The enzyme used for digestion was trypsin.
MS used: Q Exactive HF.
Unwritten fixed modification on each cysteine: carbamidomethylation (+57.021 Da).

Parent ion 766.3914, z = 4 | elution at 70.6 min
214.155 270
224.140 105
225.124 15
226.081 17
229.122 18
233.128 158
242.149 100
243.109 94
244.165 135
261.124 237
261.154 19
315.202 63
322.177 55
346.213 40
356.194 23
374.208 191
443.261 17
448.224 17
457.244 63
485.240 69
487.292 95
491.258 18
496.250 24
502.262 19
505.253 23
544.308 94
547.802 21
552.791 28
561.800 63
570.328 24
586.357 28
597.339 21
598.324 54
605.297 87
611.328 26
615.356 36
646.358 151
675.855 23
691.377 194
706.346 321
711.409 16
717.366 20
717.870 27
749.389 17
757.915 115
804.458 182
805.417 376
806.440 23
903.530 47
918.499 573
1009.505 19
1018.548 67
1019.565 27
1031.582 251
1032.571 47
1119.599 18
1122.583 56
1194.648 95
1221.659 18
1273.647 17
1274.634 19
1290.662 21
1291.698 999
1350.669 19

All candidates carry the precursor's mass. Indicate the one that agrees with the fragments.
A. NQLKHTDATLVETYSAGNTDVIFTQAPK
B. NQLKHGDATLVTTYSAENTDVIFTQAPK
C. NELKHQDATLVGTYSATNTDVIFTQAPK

A. The number of matched b and y ions is 19 for A, 12 for B and 9 for C.

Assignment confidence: high
Assignments: 226.081 b2-17, 243.109 b2, 244.165 y2, 315.202 y3, 356.194 b3, 443.261 y4, 496.250 b9-18^2, 505.253 b9^2, 544.308 y5, 552.791 b10-18^2, 561.800 b10^2, 611.328 b11^2, 675.855 b12^2, 691.377 y6, 717.366 b13-18^2, 717.870 b13-17^2, 804.458 y7, 903.530 y8, 1009.505 b9, 1018.548 y9, 1119.599 y10, 1122.583 b10, 1221.659 b11, 1273.647 y12-17, 1290.662 y12
Probably mixed in: QLPYILVTNNTTR (2+), giving 242.149 b2, 491.258 y4, 502.262 b4, 605.297 y5, 706.346 y6, 805.417 y7, 918.499 y8, 1031.582 y9, 1194.648 y10, 1291.698 y11